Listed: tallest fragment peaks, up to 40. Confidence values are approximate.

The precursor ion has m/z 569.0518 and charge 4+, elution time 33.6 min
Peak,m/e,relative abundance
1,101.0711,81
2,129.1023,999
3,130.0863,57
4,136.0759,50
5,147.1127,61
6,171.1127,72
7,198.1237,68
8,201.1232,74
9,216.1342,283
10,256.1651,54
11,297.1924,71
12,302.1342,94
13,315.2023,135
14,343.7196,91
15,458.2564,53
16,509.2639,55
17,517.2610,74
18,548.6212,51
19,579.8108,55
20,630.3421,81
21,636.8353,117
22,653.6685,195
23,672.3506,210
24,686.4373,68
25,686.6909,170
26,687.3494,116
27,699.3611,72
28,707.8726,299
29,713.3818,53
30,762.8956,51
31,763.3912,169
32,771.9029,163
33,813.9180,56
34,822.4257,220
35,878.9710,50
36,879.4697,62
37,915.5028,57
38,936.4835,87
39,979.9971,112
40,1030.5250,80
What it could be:
  SKVSDLTQAANKN(+0.98)NDALRQAK (confidence 0.98)
Molecular formula: C93H161N31O35
Mass error: +0.4 ppm
Source protein: Desmin (DES, P17661)
Species: Homo sapiens
Stretches of unproven order: S1-K2, N14-D15, A16-A20
Identified fragments: Q immonium = 101.0711 | y1-H2O = 129.1023 | y1-NH3 = 130.0863 | y1 = 147.1127 | b2-H2O = 198.1237 | y2-NH3 = 201.1232 | b2 = 216.1342 | b3-H2O = 297.1924 | internal-VSD = 302.1342 | b3 = 315.2023 | y6(2+) = 343.7196 | y8(2+) = 458.2564 | b5 = 517.2610 | y15(3+) = 548.6212 | y10(2+) = 579.8108 | b6 = 630.3421 | y11(2+) = 636.8353 | y18(3+) = 653.6685 | y12(2+) = 672.3506 | y6 = 686.4373 | y19(3+) = 686.6909 | y13-NH3(2+) = 699.3611 | y13(2+) = 707.8726 | b7-H2O = 713.3818 | y14-H2O(2+) = 762.8956 | y14-NH3(2+) = 763.3912 | y14(2+) = 771.9029 | y15-NH3(2+) = 813.9180 | y15(2+) = 822.4257 | y16(2+) = 878.9710 | y16(2+) isotope = 879.4697 | y8 = 915.5028 | y17(2+) = 936.4835 | y18(2+) = 979.9971 | y9 = 1030.5250

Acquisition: Sample origin: Homo sapiens. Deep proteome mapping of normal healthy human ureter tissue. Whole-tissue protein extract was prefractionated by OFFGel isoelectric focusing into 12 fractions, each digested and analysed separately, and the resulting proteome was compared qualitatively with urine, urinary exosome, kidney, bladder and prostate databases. Recorded for this sample: run type: fraction series; material: ureter tissue; clinical group: healthy; extract: whole tissue protein extract, OFFGel isoelectric focusing prefractionation, tryptic digest; method: Q Exactive, 120 min reversed-phase gradient, DDA; fraction: OFFGel fraction 3. Digestion was done with trypsin. Peptide fragmentation: HCD.